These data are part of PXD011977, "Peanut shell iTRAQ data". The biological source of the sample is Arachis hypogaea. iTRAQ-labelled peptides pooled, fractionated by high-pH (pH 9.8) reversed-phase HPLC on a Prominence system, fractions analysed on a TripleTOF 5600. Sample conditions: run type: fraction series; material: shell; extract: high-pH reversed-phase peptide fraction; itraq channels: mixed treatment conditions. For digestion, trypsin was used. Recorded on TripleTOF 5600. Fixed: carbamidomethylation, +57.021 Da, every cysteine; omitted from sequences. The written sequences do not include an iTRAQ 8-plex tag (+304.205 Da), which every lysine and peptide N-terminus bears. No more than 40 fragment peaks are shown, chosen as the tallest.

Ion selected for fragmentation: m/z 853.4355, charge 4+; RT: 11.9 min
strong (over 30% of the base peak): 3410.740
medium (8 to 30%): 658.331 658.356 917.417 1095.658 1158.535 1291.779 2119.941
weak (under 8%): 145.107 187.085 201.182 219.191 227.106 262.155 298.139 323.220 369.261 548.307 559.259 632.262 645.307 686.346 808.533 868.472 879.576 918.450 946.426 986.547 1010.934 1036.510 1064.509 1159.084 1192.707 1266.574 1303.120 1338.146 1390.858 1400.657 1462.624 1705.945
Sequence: KAASEPVVESEVTADRTDSGDVPAESR (90%)
Share of listed intensity explained: 74%; Bond coverage: 13 of 26; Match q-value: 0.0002; Measured neutral mass: 3409.713 Da; Residues whose order the peaks leave open: S4-E5, S10-E11, V12-D15, R16-D18, S19-D21, V22-E25, S26-R27
Peak annotations:
3410.740 → parent
1095.658 → b5
658.356 → y6
1158.535 → y22++
2119.941 → y20
1291.779 → b7
917.417 → y9
262.155 → y2
808.533 → b2
1010.934 → y19++
946.426 → y18++
1192.707 → b6
369.261 → b1++
1266.574 → y24++
879.576 → b3
918.450 → b21+++
1390.858 → b8
868.472 → b11++
559.259 → y16+++
298.139 → int(PAE)
645.307 → y12++